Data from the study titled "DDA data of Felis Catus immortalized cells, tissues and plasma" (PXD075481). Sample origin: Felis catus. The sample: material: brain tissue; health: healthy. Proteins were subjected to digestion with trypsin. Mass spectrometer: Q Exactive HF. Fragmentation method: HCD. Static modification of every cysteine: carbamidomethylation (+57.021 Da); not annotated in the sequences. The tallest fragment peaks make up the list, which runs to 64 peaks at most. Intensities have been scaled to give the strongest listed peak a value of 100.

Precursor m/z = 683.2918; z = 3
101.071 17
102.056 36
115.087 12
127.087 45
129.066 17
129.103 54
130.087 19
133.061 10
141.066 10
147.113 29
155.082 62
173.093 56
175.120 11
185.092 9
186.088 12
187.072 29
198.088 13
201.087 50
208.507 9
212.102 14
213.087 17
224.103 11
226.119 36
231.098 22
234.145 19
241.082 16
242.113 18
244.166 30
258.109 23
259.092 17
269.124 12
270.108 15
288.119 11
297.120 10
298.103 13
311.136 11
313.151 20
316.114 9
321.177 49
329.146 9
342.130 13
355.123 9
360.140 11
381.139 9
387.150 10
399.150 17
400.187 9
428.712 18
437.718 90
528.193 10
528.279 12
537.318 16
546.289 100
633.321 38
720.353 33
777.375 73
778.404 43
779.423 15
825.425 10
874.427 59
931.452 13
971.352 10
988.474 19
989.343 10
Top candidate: AEGETEEEGGAGGPGSSPQSSK
Confidence: 99%
Modified residues: none | Intensity explained: 83% | Backbone bonds with an ion: 13 of 21 | Protein's organism: Felis catus | Precursor neutral mass: 2046.854 Da | Stretches of unproven order: A1-E2, T5-A11, P18-Q19
Assigned peaks: 101.071 (imm(Q)); 102.056 (imm(E)); 127.087 (internal GP-28); 129.066 (internal GA); 129.103 (y1-18); 130.087 (y1-17); 147.113 (y1); 155.082 (internal GP); 173.093 (a2); 185.092 (internal SP); 186.088 (internal GGA); 187.072 (internal EG); 201.087 (b2); 212.102 (internal GGP); 213.087 (internal ET-18); 224.103 (internal PGS-18); 226.119 (internal PQ); 231.098 (internal ET); 234.145 (y2); 241.082 (internal EE-18); 242.113 (internal PGS); 258.109 (b3); 259.092 (internal EE); 269.124 (internal GGPG); 270.108 (internal GET-18); 288.119 (internal GET); 298.103 (internal EGE-18); 313.151 (internal SPQ); 316.114 (internal EGE); 321.177 (y3); 329.146 (internal PGSS); 342.130 (internal ETE-18); 360.140 (internal ETE); 387.150 (b4); 428.712 (y9-18(2+)); 437.718 (y9(2+)); 528.279 (y5-18); 546.289 (y5); 633.321 (y6); 720.353 (y7); 777.375 (y8); 874.427 (y9); 931.452 (y10); 971.352 (b10-18); 988.474 (y11)